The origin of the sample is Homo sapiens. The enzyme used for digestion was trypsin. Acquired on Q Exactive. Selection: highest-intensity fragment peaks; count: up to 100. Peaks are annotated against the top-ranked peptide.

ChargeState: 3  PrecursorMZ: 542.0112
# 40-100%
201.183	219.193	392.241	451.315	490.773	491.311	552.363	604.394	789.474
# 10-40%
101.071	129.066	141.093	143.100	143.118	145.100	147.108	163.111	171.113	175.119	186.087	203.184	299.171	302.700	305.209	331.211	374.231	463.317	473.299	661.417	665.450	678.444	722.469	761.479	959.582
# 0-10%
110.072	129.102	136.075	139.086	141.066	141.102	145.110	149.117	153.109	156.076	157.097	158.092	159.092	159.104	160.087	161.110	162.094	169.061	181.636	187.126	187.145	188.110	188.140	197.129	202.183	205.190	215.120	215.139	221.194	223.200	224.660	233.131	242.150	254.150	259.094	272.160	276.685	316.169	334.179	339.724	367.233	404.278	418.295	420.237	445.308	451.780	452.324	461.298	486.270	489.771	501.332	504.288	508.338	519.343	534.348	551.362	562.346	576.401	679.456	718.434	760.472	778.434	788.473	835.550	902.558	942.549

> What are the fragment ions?
101.07: imm. Q, 143.12: int(LG-CO), 158.09: int(GQ-CO), 171.11: int(LG), 186.09: int(GQ), 187.15: int(IT-CO), 197.13: int(IT-H2O), 215.14: int(IT), 242.15: int(QL), 254.15: int(GIT-H2O), 272.16: int(GIT), 276.69: y(2) 2+, 299.17: int(LGQ), 305.21: intact tag, 392.24: b(1), 451.32: y(1), 463.32: a(2), 473.30: b(2)-H2O, 491.31: b(2), 534.35: y(2)-H2O, 552.36: y(2), 576.40: a(3), 604.39: b(3), 661.42: b(4), 665.45: y(3), 722.47: y(4), 761.48: a(5), 789.47: b(5), 835.55: y(5), 902.56: b(6), 942.55: b(7)-NH3, 959.58: b(7)

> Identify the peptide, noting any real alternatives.
[+304.2054]-SVLGQLGITK[+304.2054] (very high)